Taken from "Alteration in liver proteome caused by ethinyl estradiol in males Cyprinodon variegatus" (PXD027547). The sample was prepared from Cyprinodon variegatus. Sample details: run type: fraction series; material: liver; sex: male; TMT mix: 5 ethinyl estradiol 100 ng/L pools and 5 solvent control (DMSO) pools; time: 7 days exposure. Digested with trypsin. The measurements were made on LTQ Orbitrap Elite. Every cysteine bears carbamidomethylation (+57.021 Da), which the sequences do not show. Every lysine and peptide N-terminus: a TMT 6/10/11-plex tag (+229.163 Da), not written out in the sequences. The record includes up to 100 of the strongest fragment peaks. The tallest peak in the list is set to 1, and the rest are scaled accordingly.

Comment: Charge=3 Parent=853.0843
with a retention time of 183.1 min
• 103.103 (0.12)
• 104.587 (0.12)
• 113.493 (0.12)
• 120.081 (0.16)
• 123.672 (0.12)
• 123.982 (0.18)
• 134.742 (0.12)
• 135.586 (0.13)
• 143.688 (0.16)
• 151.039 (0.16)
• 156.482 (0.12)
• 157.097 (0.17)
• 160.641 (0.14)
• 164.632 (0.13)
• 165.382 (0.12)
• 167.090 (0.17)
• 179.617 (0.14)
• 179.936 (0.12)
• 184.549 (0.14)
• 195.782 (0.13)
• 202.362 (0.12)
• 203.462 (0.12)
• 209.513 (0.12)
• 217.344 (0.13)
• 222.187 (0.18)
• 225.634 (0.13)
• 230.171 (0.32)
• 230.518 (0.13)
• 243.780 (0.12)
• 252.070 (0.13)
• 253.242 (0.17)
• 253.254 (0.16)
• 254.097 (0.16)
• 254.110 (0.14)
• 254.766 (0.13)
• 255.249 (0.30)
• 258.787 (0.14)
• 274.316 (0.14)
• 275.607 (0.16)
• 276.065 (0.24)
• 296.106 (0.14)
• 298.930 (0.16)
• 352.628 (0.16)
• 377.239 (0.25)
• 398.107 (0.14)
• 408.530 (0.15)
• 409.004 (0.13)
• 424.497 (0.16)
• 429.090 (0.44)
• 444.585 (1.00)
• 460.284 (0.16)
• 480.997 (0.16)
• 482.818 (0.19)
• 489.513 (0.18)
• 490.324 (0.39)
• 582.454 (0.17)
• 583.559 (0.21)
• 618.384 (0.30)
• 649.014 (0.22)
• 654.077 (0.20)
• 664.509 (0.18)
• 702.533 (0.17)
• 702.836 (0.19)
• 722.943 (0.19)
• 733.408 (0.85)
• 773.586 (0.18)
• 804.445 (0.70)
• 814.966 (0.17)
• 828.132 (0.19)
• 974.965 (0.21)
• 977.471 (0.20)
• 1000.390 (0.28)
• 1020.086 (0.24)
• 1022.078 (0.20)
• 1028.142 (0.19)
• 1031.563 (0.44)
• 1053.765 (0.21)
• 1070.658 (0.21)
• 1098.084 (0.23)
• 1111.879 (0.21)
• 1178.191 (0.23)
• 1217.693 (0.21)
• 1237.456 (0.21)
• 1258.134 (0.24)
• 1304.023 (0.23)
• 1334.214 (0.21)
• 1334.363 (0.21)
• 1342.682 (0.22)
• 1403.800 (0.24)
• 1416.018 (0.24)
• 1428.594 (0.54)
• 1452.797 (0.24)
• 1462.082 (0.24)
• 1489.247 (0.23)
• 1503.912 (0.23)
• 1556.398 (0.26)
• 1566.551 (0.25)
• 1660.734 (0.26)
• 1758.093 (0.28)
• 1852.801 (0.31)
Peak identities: 120.081 is imm. F, 230.171 is tag ion, 377.239 is b1, 490.324 is b2, 618.384 is b3, 1000.390 is y7, 1428.594 is y11
Peptide candidates:
1. FLQNAIGGVPSPFDCYLCNR, 0.85
Monoisotopic mass: 2556.2456 Da
Precursor error: -5.7 ppm
Bond coverage: 5 of 19
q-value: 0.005
Order not shown by the fragments: N4-V9, P10-F13, D14-R20